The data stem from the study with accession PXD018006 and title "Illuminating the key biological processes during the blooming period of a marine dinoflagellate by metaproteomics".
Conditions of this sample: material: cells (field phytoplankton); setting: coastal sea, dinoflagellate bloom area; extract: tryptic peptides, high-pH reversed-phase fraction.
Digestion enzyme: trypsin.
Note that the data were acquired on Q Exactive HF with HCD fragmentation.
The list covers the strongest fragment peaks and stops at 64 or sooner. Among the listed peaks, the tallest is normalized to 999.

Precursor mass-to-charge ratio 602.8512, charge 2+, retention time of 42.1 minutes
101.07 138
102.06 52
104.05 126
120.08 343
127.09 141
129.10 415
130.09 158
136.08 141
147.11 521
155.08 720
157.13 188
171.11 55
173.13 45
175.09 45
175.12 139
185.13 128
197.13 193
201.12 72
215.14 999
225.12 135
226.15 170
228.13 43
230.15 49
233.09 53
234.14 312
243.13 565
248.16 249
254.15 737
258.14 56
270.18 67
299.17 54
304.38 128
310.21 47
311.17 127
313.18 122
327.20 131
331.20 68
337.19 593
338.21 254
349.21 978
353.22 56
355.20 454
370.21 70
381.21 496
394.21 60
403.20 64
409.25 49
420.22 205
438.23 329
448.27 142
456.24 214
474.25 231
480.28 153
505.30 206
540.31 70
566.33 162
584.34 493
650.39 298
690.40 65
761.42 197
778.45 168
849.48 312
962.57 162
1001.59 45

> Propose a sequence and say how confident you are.
ELLAQGLVFSK
P(correct): 99%

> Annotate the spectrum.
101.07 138 immonium Q
102.06 52 a_1
104.05 126 none
120.08 343 immonium F
127.09 141 none
129.10 415 y_1-H2O
130.09 158 y_1-NH3
136.08 141 none
147.11 521 y_1
155.08 720 none
157.13 188 none
171.11 55 none
173.13 45 none
175.09 45 none
175.12 139 none
185.13 128 none
197.13 193 none
201.12 72 none
215.14 999 a_2
225.12 135 b_2-H2O
226.15 170 none
228.13 43 none
230.15 49 none
233.09 53 none
234.14 312 y_2
243.13 565 b_2
248.16 249 none
254.15 737 none
258.14 56 none
270.18 67 int(GLV)
299.17 54 int(QGL)
304.38 128 none
310.21 47 none
311.17 127 none
313.18 122 int(LAQ)
327.20 131 none
331.20 68 none
337.19 593 none
338.21 254 b_3-H2O
349.21 978 none
353.22 56 none
355.20 454 none
370.21 70 int(LAQG)
381.21 496 y_3
394.21 60 none
403.20 64 none
409.25 49 b_4-H2O
420.22 205 none
438.23 329 none
448.27 142 none
456.24 214 none
474.25 231 none
480.28 153 y_4
505.30 206 none
540.31 70 none
566.33 162 none
584.34 493 none
650.39 298 y_6
690.40 65 none
761.42 197 y_7-NH3
778.45 168 y_7
849.48 312 y_8
962.57 162 y_9
1001.59 45 none

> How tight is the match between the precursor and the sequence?
By calculation the m/z is 602.8504, which means an error of +1.3 ppm.

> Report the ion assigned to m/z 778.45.
m/z 778.45 is identified as y_7, representing the last 7 residues (QGLVFSK), charge 1+.

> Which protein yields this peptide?
Eukaryotic translation initiation factor 3 subunit C (PCOR1329_LOCUS17165, A0ABN9R6N6, Prorocentrum cordatum), residues 660 to 670.

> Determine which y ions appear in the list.
y1, y2, y3, y4, y6, y7, y8 and y9.